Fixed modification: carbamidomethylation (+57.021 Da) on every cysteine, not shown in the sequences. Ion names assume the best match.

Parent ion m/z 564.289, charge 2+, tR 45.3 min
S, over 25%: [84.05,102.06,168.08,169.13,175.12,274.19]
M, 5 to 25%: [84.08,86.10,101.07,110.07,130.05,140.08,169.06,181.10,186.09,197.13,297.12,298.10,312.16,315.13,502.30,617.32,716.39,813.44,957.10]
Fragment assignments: {"175.12": "y1", "274.19": "y2", "502.30": "y4", "617.32": "y5", "716.39": "y6", "813.44": "y7", "186.09": "b2", "315.13": "b3", "168.08": "b2-H2O", "169.06": "b2-NH3", "297.12": "b3-H2O", "298.10": "b3-NH3", "101.07": "a1", "169.13": "internal PV-CO", "197.13": "internal PV", "312.16": "internal PVD", "84.05": "immonium E-H2O", "86.10": "immonium L/I", "102.06": "immonium E"}
Peptide call: QGEPVDIDVR
Estimated confidence: 0.99
Share of listed intensity explained: 91%
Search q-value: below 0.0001
Neutral mass: 1126.563 Da
Order not shown by the fragments: Q1-G2, I7-D8

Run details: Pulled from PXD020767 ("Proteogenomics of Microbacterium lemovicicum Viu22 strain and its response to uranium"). Source species: Microbacterium sp. LEw-1055. Experimental condition: strain: Viu22. Digestion enzyme: trypsin. Measurements were performed with Q Exactive HF as the instrument.